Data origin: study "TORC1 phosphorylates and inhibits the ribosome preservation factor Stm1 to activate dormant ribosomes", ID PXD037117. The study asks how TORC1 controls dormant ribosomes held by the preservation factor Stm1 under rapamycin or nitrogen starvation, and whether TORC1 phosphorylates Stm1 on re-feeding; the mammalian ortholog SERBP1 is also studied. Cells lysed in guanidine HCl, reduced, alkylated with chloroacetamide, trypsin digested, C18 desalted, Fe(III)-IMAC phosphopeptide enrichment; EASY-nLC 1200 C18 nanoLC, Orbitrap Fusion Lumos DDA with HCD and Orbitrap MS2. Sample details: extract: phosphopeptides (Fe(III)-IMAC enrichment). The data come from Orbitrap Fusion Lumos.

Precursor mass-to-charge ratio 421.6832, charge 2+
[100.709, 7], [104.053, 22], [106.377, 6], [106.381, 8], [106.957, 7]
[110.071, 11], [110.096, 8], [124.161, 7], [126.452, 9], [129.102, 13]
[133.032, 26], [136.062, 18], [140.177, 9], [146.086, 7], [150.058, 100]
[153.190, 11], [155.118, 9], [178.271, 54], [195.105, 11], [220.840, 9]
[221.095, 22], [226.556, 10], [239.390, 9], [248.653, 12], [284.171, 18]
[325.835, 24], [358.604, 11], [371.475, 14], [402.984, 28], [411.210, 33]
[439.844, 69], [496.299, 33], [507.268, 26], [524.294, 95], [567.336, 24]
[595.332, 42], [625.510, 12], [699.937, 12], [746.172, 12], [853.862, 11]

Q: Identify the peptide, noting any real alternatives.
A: QRGS(+79.97)IAM (almost certain)

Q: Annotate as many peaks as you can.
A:
imm. M: 104.053
y1: 150.058
y2: 221.095
b4-H3PO4: 411.210
b5-H3PO4: 524.294
b6-H3PO4: 595.332

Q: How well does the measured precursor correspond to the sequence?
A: The deviation from the calculated m/z of 421.6831 is +0.1 ppm.

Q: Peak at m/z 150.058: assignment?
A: mz=150.058; ion=y1; description=the last residue (M), charge 1+

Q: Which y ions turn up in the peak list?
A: y1 and y2.